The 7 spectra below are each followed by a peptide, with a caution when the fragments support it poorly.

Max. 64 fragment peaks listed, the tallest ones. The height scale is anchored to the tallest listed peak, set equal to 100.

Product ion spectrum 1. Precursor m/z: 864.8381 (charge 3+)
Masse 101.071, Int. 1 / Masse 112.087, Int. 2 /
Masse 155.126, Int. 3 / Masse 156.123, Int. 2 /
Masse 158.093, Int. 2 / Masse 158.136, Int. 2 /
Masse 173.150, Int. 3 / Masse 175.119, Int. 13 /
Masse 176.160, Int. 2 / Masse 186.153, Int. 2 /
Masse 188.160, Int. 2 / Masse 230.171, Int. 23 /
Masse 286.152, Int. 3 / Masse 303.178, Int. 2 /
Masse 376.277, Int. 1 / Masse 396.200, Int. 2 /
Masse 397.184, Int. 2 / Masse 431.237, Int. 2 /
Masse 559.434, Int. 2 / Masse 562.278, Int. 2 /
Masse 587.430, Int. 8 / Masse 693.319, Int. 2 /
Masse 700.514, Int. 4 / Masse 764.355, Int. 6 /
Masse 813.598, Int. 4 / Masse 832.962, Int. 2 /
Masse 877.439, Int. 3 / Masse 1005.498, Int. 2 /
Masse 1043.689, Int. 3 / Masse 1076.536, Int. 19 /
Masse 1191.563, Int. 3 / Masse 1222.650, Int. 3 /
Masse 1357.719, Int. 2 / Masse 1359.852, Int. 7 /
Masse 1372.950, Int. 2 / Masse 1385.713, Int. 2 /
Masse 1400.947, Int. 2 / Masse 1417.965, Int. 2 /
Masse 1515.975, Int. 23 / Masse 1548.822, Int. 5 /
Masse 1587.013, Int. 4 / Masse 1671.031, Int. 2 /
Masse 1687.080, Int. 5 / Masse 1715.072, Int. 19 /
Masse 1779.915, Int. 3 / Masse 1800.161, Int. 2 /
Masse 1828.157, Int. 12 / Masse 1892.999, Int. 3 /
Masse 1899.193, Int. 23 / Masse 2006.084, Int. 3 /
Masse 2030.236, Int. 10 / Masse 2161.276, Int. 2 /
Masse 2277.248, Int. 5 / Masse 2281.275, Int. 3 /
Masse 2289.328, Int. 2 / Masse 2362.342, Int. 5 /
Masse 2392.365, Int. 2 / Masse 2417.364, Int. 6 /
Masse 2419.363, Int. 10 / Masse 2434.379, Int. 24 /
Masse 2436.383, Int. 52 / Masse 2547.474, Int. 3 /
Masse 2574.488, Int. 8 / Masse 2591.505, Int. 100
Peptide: (+229.16)-K(+229.16)LLTEK(+229.16)DAQIAMMQQR as its M+1 isotope (99%)
Theoretical neutral mass: 2590.4907 Da; Protein match: Nuclear mitotic apparatus protein 1 (NUMA1, Q14980); Organism: Homo sapiens
Peak labels:
  175.119 y1+
  303.178 y2+
  431.237 y3+
  562.278 y4+
  693.319 y5+
  764.355 y6+
  877.439 y7+
  1005.498 y8+
  1076.536 y9+
  1191.563 y10+
  1548.822 y11+
  587.430 b1+
  700.514 b2+
  813.598 b3+
  1043.689 b5+
  1400.947 b6+
  1515.975 b7+
  1587.013 b8+
  1715.072 b9+
  1828.157 b10+
  1899.193 b11+
  2030.236 b12+
  2161.276 b13+
  2289.328 b14+
  158.093 y1-NH3+
  286.152 y2-NH3+
  559.434 a1+
  1372.950 a6+
  1687.080 a9+
  1800.161 a10+
  2591.505 p+
  101.071 imm. Q
  112.087 imm. R-NH3
  230.171 cleaved tag

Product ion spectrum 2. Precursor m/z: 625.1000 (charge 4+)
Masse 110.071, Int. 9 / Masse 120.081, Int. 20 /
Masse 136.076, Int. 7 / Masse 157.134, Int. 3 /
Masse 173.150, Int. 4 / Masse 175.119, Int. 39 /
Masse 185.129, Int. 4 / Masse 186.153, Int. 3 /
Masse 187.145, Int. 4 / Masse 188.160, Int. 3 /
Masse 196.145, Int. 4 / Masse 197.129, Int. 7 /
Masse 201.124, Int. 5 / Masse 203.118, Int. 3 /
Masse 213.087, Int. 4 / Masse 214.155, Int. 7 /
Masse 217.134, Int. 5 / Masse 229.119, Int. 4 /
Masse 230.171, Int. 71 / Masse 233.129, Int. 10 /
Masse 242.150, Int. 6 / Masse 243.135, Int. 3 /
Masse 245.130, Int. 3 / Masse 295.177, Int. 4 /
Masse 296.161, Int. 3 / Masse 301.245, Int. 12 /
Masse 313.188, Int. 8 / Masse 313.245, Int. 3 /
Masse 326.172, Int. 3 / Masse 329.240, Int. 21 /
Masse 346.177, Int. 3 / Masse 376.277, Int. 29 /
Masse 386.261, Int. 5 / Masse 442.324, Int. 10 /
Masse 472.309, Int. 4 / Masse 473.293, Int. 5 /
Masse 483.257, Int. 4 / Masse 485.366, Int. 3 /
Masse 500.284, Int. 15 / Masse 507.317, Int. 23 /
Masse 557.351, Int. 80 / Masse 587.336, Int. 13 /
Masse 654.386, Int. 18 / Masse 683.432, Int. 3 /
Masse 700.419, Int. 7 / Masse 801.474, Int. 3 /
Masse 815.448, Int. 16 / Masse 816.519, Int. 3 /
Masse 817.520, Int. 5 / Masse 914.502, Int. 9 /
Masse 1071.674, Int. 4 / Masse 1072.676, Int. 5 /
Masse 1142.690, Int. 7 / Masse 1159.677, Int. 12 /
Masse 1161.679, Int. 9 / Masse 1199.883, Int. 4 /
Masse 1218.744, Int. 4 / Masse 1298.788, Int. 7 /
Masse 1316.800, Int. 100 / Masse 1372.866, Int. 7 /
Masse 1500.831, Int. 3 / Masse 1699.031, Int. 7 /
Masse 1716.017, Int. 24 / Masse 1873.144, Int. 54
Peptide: QLALETIDINK(+229.16)DPYFMK(+229.16) (90%)
Theoretical neutral mass: 2496.3704 Da; Protein match: Splicing factor 3A subunit 2 (SF3A2, Q15428); Organism: Homo sapiens
Peak labels:
  376.277 y1+
  507.317 y2+
  654.386 y3+
  914.502 y5+
  1500.831 y8+
  242.150 b2+
  313.188 b3+
  295.177 b3-H2O+
  296.161 b3-NH3+
  214.155 a2+
  120.081 imm. F
  136.076 imm. Y
  230.171 cleaved tag

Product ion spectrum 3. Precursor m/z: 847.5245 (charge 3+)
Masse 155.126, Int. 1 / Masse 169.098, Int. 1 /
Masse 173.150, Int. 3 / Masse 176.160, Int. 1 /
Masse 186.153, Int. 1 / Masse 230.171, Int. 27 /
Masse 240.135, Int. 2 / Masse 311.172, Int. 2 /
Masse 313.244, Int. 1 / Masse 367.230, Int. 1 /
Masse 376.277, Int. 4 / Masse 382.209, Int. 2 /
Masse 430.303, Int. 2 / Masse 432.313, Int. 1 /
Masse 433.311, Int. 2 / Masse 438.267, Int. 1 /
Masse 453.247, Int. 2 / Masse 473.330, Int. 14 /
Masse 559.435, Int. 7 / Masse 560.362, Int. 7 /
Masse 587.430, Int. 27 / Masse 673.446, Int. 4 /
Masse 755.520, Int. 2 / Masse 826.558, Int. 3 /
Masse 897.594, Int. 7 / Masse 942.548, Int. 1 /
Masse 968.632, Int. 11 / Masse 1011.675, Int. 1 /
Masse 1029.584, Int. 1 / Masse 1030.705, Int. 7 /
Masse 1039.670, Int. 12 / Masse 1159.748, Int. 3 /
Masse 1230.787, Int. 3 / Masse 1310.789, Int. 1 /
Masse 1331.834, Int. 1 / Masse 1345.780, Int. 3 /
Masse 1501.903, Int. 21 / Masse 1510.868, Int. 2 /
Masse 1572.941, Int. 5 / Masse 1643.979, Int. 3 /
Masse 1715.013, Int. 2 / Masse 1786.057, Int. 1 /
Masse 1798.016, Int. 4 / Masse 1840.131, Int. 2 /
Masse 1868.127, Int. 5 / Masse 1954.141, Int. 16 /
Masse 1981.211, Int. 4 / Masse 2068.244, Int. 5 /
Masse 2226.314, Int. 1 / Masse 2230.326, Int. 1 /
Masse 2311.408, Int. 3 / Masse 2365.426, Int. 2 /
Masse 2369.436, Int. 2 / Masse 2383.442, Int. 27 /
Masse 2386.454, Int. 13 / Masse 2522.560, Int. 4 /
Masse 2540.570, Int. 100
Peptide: (+229.16)-K(+229.16)PAAAAAP(+15.99)GTAEK(+229.16)LSPK(+229.16) (75%)
Peak labels:
  376.277 y1+
  473.330 y2+
  560.362 y3+
  673.446 y4+
  1030.705 y5+
  1159.748 y6+
  1230.787 y7+
  1331.834 y8+
  1501.903 y10+
  1572.941 y11+
  1643.979 y12+
  1715.013 y13+
  1786.057 y14+
  1954.141 y16+
  587.430 b1+
  755.520 b3+
  826.558 b4+
  897.594 b5+
  968.632 b6+
  1039.670 b7+
  1310.789 b10+
  1510.868 b12+
  1868.127 b13+
  1981.211 b14+
  2068.244 b15+
  559.435 a1+
  1011.675 a7+
  1840.131 a13+
  2540.570 p+
  169.098 internal-PA
  240.135 internal-PAA
  311.172 internal-PAAA
  382.209 internal-PAAAA
  453.247 internal-PAAAAA
  230.171 cleaved tag

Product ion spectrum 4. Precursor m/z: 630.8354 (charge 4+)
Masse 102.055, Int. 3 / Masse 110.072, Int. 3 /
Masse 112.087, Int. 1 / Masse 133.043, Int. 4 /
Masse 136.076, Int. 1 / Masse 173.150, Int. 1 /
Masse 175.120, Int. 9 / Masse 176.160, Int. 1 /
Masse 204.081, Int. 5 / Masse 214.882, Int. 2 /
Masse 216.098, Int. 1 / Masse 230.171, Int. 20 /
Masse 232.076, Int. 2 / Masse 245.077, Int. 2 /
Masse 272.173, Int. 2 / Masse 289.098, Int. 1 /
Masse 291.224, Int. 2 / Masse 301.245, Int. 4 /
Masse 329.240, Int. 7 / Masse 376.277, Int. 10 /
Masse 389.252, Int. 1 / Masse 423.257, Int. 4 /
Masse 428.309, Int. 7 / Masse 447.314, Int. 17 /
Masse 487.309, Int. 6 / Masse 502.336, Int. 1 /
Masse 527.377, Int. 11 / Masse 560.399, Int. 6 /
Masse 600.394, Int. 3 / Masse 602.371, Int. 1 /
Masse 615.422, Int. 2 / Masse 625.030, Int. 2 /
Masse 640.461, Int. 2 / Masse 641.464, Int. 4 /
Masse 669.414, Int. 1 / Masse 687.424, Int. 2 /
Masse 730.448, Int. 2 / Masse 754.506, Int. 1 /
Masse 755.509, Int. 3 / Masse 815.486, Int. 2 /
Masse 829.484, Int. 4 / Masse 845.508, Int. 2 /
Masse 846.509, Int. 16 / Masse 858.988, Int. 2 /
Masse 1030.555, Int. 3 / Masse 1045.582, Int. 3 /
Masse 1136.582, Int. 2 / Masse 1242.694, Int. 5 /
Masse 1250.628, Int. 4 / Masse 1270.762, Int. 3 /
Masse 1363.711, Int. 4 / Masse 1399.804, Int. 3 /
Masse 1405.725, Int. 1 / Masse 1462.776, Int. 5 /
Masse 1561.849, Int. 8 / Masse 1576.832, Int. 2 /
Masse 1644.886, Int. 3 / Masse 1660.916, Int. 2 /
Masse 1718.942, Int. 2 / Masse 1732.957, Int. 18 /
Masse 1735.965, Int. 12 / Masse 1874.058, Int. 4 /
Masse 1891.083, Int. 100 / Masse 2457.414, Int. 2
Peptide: K(+229.16)ELSQNTDESGLNDEAIAK(+229.16) (75%) / (+229.16)-KELSQNTDESGLNDEAIAK(+229.16) (10%)
Protein match: Replication factor C subunit 1 (RFC1, P35251); Organism: Homo sapiens
Peak labels (top candidate):
  376.277 y1+
  447.314 y2+
  560.399 y3+
  487.309 b2+
  600.394 b3+
  687.424 b4+
  815.486 b5+
  669.414 b4-H2O+
  102.055 imm. E
  230.171 cleaved tag

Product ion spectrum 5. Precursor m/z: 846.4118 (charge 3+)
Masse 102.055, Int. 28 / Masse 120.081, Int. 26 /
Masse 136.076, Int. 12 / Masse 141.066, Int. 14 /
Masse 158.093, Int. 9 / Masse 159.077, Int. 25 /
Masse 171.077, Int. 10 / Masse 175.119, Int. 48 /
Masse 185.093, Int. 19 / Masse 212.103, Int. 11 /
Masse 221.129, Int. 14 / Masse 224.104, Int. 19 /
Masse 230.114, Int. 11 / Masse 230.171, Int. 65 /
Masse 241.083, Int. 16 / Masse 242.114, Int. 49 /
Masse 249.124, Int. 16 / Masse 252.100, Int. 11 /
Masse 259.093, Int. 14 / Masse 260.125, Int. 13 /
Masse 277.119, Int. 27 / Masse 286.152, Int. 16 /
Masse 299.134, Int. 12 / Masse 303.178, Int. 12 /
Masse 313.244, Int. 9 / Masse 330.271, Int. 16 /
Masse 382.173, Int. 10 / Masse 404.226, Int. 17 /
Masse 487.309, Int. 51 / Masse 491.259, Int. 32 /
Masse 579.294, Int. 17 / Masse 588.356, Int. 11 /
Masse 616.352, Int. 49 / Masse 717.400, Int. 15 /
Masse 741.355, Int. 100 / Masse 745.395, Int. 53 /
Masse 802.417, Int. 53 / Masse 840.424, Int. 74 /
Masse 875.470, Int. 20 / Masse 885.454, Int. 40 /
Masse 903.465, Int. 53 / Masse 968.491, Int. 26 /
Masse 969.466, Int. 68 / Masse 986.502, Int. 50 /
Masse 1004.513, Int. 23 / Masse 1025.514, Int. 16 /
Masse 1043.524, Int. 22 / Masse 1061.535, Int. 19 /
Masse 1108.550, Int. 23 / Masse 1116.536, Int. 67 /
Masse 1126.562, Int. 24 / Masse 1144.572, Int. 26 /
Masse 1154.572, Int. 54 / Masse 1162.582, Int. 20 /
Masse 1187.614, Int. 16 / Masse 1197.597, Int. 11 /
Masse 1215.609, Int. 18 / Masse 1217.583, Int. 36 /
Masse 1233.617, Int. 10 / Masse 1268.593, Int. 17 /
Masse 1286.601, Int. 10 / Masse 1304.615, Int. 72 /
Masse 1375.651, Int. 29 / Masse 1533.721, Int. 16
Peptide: K(+229.16)EEEGTTGTASTFEVYSSTQR (99%)
Theoretical neutral mass: 2536.2132 Da; Protein match: Versican core protein (VCAN, P13611); Organism: Homo sapiens
Peak labels:
  175.119 y1+
  303.178 y2+
  404.226 y3+
  491.259 y4+
  741.355 y6+
  840.424 y7+
  969.466 y8+
  1116.536 y9+
  1217.583 y10+
  1304.615 y11+
  1375.651 y12+
  1533.721 y14+
  487.309 b2+
  616.352 b3+
  745.395 b4+
  802.417 b5+
  903.465 b6+
  1004.513 b7+
  1061.535 b8+
  1162.582 b9+
  1233.617 b10+
  158.093 y1-NH3+
  286.152 y2-NH3+
  1286.601 y11-H2O+
  885.454 b6-H2O+
  986.502 b7-H2O+
  1043.524 b8-H2O+
  1144.572 b9-H2O+
  1215.609 b10-H2O+
  330.271 a1+
  588.356 a3+
  717.400 a4+
  875.470 a6+
  141.066 internal-GT-H2O
  159.077 internal-GT
  212.103 internal-TQ-H2O
  221.129 internal-TF-CO
  230.114 internal-TQ
  241.083 internal-EE-H2O
  242.114 internal-GTT-H2O
  249.124 internal-TF
  259.093 internal-EE
  260.125 internal-GTT
  277.119 internal-FE
  102.055 imm. E
  120.081 imm. F
  136.076 imm. Y
  230.171 cleaved tag

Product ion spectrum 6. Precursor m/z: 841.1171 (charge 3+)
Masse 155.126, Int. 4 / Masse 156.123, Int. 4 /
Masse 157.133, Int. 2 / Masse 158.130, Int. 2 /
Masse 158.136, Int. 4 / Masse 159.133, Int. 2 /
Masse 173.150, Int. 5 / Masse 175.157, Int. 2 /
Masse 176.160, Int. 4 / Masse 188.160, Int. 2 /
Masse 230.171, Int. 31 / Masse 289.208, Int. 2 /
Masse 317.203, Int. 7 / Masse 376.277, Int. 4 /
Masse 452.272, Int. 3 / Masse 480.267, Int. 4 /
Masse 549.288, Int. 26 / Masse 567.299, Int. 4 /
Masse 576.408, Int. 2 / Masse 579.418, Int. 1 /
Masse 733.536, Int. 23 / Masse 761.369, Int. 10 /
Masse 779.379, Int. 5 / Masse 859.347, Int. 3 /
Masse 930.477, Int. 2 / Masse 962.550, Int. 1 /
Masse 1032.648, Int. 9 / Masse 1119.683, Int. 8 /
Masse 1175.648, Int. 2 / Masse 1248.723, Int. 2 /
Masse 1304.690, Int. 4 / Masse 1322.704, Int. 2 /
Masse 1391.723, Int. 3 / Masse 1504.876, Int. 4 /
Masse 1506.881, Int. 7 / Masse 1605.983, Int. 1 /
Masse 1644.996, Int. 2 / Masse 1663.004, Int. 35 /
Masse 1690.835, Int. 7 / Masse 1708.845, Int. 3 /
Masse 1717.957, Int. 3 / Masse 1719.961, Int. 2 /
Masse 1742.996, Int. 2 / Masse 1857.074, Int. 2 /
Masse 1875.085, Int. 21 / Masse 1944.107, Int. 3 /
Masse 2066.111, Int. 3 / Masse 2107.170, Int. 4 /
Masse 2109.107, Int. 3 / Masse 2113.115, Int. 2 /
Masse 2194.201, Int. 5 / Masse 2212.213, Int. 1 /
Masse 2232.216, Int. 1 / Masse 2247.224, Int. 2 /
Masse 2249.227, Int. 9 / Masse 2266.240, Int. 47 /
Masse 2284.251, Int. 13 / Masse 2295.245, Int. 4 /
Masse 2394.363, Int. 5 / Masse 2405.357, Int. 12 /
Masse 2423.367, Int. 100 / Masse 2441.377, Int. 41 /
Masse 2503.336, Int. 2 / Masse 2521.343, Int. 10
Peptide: not identified

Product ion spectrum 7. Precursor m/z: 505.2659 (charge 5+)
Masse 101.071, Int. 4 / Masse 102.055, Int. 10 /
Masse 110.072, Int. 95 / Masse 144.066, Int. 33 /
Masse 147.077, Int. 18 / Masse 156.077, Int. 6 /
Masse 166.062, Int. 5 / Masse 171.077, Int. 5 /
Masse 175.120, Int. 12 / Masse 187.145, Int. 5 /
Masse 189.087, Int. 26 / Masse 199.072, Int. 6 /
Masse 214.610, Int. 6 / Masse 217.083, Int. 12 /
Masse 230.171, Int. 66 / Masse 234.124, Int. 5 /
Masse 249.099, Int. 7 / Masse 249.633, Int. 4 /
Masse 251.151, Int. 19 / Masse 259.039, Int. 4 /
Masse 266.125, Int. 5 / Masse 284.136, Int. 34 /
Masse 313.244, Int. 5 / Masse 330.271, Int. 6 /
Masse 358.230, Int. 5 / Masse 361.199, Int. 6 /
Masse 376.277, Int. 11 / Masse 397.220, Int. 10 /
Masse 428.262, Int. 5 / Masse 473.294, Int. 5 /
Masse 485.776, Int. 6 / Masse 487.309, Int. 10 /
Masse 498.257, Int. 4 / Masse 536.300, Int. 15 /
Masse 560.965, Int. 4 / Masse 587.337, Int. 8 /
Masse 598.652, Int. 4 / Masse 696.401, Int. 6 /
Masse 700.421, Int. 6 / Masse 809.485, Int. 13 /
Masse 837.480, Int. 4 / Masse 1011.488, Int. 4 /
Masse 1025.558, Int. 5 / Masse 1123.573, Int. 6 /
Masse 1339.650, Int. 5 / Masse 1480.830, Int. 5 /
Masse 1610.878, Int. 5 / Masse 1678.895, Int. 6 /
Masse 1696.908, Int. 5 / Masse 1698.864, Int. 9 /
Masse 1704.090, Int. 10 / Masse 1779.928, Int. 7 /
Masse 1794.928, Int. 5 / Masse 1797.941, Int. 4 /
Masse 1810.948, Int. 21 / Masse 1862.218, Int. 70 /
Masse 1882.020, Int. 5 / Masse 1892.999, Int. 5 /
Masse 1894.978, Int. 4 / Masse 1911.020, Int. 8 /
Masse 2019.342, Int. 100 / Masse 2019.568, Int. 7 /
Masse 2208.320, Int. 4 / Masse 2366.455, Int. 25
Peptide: DTLNK(+229.16)DHGNDK(+229.16)ESNVLHQ (90%)
Theoretical neutral mass: 2521.2927 Da; Protein match: Translation initiation factor IF-3, mitochondrial (MTIF3, Q9H2K0); Organism: Homo sapiens
Peak labels:
  147.077 y1+
  284.136 y2+
  397.220 y3+
  217.083 b2+
  1339.650 b10+
  1696.908 b11+
  266.125 y2-H2O+
  199.072 b2-H2O+
  1678.895 b11-H2O+
  1894.978 b13-H2O+
  189.087 a2+
  587.337 internal-NK(+229.16)D
  700.421 internal-LNK(+229.16)D
  101.071 imm. Q
  102.055 imm. E
  110.072 imm. H
  230.171 cleaved tag

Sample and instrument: The sample was sourced from Homo sapiens. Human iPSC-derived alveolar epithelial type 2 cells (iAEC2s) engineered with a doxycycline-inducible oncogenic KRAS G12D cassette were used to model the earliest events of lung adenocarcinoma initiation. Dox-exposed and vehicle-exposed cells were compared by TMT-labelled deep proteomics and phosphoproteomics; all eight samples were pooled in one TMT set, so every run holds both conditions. enzyme=trypsin. Acquired on Q Exactive HF-X. Charge deconvolution was applied to those fragments whose charge was readable.